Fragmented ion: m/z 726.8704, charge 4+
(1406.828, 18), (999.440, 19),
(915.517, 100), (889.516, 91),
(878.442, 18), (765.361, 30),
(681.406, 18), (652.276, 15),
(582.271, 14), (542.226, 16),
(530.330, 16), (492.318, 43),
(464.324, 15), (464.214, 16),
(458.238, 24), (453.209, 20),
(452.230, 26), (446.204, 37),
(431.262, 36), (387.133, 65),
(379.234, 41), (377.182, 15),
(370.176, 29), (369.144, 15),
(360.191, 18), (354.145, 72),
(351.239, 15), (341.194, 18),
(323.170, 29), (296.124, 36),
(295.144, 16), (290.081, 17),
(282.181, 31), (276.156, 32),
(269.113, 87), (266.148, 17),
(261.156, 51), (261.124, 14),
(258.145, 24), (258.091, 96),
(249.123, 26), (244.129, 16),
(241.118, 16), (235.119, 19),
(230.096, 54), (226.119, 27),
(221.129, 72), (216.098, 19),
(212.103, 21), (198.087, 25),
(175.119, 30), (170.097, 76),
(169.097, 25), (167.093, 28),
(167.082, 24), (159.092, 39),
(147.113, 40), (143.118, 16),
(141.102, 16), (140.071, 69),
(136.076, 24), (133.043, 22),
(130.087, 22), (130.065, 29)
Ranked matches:
- WSSPPQC(cam)VGIPC(cam)EPPALIPHGVLAH(cam)K (weak, 40%)
Measured neutral mass: 2903.452 Da
Labelled peaks:
y1-NH3 130.087
imm(C(cam)) 133.043
y1 147.113
imm(W) 159.092
y2 341.194
y6 681.406
y8 915.517
b9 999.440
y13 1406.828

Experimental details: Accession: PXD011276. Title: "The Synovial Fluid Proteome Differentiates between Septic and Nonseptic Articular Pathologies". The material is from Equus caballus. Recorded for this sample: material: synovial fluid; health: healthy; collection: post mortem, abattoir; extract: ProteoMiner low-abundance protein enrichment, on-bead tryptic digest. Protein cleavage by trypsin. The mass spectrometer was Q Exactive.